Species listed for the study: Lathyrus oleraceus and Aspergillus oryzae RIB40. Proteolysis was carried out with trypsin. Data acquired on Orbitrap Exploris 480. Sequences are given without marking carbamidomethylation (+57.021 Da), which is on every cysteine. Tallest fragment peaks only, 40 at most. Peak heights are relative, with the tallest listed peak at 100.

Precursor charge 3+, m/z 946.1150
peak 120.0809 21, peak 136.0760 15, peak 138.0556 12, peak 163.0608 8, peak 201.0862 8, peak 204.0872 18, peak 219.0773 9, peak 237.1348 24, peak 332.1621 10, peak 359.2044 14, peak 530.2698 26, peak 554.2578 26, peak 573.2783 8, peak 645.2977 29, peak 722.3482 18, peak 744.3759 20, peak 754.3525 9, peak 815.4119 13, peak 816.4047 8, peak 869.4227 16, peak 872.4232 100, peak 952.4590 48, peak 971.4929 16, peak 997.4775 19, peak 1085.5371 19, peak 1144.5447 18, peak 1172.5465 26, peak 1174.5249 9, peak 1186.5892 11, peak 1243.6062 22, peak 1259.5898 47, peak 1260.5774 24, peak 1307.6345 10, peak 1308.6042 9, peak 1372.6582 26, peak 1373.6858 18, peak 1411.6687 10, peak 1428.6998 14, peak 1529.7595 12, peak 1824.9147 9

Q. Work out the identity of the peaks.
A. [(359.2044, "y3 +PSR"), (530.2698, "y5 +GN"), (645.2977, "y6 +D"), (815.4119, "y8 +AV"), (872.4232, "y9 +G"), (971.4929, "y10 +V"), (1085.5371, "y11 +N"), (1186.5892, "y12 +T"), (1243.6062, "y13 +G"), (1428.6998, "y15 +GQ"), (237.1348, "b2 +VH"), (554.2578, "b5 +STE"), (722.3482, "b7 +PA"), (869.4227, "b8 +F"), (997.4775, "b9 +Q"), (1144.5447, "b10 +F"), (1411.6687, "y15-NH3"), (120.0809, "Imm-F"), (136.0760, "Imm-Y")]

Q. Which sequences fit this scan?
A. VHSTEPAFQFYTGQGTNVGAVDGNPSR 99%

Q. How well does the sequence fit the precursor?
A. With a calculated m/z of 946.1144, the error comes to +0.7 ppm.